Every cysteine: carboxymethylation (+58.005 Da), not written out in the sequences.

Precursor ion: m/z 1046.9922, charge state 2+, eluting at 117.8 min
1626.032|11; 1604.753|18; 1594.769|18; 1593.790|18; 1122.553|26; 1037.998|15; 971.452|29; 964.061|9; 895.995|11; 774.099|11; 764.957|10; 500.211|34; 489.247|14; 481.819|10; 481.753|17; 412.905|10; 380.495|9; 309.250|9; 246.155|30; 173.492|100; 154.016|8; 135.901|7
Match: [Formyl]-RAEDGSVIDYELIDQDAR
Assignment confidence: 35%
Interpreted peaks:
1626.032|11 "unassigned"; 1604.753|18 "b14"; 1594.769|18 "unassigned"; 1593.790|18 "y14"; 1122.553|26 "y9"; 1037.998|15 "precursor-H2O²⁺"; 971.452|29 "b9"; 964.061|9 "unassigned"; 895.995|11 "unassigned"; 774.099|11 "unassigned"; 764.957|10 "unassigned"; 500.211|34 "b4"; 489.247|14 "y4"; 481.819|10 "unassigned"; 481.753|17 "unassigned"; 412.905|10 "unassigned"; 380.495|9 "unassigned"; 309.250|9 "unassigned"; 246.155|30 "y2"; 173.492|100 "unassigned"; 154.016|8 "unassigned"; 135.901|7 "unassigned"

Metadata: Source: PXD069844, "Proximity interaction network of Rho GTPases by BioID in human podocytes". This sample is of Homo sapiens origin. Sample conditions: material: immortalized podocytes, streptavidin pulldown; treatment: BioID bait Rac1; genotype: wild type. Proteolytic enzyme: trypsin. Measured on Orbitrap Fusion.